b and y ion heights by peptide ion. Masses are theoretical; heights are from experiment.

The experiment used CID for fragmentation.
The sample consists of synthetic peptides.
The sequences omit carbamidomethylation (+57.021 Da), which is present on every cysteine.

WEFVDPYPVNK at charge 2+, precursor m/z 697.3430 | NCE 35
1) 261.16: 70 y2
2) 316.13: 460 b2
3) 360.22: 20 y3
4) 416.71: 20 y7++
5) 457.28: 500 y4
6) 463.20: 300 b3
7) 539.78: 40 y9++
8) 562.27: 290 b4
9) 620.34: 30 y5
10) 677.29: 520 b5
11) 717.39: 1000 y6
12) 832.42: 790 y7
13) 931.49: 400 y8
14) 937.41: 350 b7
15) 1034.46: 10 b8
16) 1078.56: 850 y9
17) 1133.53: 70 b9
18) 1207.60: 40 y10
19) 1247.57: 40 b10

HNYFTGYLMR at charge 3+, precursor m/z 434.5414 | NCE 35
1) 175.12: 120 y1
2) 210.13: 110 y3++
3) 252.11: 20 b2
4) 281.62: 60 b4++
5) 291.66: 90 y4++
6) 306.16: 470 y2
7) 320.17: 410 y5++
8) 332.15: 410 b5++
9) 360.66: 90 b6++
10) 370.69: 190 y6++
11) 415.17: 190 b3
12) 419.24: 1000 y3
13) 442.19: 120 b7++
14) 444.23: 30 y7++
15) 498.73: 430 b8++
16) 525.76: 20 y8++
17) 562.24: 210 b4
18) 564.25: 120 b9++
19) 582.31: 300 y4
20) 582.78: 10 y9++
21) 639.33: 360 y5
22) 663.29: 220 b5
23) 720.31: 300 b6
24) 740.38: 50 y6
25) 883.37: 50 b7

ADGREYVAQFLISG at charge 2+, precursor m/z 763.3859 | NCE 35
1) 276.16: 30 y3
2) 389.24: 30 y4
3) 400.19: 10 b4
4) 529.24: 20 b5
5) 536.31: 50 y5
6) 569.27: 150 b10++
7) 625.81: 700 b11++
8) 641.84: 20 y11++
9) 664.37: 60 y6
10) 670.35: 50 y12++
11) 682.35: 1000 b12++
12) 692.30: 50 b6
13) 725.87: 470 b13++
14) 727.87: 150 y13++
15) 735.40: 100 y7
16) 791.37: 160 b7
17) 834.47: 20 y8
18) 862.41: 90 b8
19) 990.46: 150 b9
20) 997.54: 10 y9
21) 1137.53: 100 b10
22) 1250.62: 170 b11
23) 1363.70: 10 b12

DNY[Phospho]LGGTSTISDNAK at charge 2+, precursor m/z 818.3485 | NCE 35
1) 332.19: 40 y3
2) 374.70: 20 y7++
3) 418.21: 40 y8++
4) 447.22: 100 y4
5) 468.74: 30 y9++
6) 473.11: 500 b3
7) 497.25: 40 y10++
8) 525.76: 40 y11++
9) 534.25: 510 y5
10) 582.30: 90 y12++
11) 586.19: 270 b4
12) 643.21: 170 b5
13) 647.34: 250 y6
14) 700.23: 130 b6
15) 703.81: 120 y13++
16) 748.38: 180 y7
17) 760.84: 470 y14++
18) 801.28: 1000 b7
19) 835.42: 360 y8
20) 888.31: 30 b8
21) 936.46: 190 y9
22) 989.36: 80 b9
23) 993.48: 320 y10
24) 1050.51: 840 y11
25) 1102.45: 120 b10
26) 1163.59: 380 y12
27) 1189.48: 20 b11
28) 1304.50: 60 b12
29) 1406.62: 30 y13
30) 1418.55: 20 b13
31) 1489.58: 90 b14